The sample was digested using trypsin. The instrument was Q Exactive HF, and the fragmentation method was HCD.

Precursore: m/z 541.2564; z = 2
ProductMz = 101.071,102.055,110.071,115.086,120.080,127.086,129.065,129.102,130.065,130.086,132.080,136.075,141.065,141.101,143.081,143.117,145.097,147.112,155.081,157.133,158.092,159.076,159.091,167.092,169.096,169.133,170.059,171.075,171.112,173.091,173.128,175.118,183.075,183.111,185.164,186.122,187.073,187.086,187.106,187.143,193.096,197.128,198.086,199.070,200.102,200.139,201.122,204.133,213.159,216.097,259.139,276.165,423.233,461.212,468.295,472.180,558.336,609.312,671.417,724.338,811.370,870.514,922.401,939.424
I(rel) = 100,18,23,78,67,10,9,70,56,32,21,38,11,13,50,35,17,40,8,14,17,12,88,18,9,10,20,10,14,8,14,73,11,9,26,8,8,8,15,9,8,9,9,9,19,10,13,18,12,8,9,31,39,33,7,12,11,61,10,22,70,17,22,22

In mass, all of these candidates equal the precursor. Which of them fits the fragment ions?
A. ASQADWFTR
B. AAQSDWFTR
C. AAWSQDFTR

Candidate B, AAQSDWFTR.

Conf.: confident
Explained peaks:
ion	m/z
immonium Q	101.07
immonium W	159.09
a2	115.09
y1	175.12
y6	811.37
immonium F	120.08
y4	609.31
b2	143.08
y3	423.23
y7-18^2	461.21
y2	276.17
y7-17	922.40
y5	724.34
y7	939.42
internal AQ	200.10
y1-17	158.09
internal QS-18	198.09
y2-17	259.14
internal QS	216.10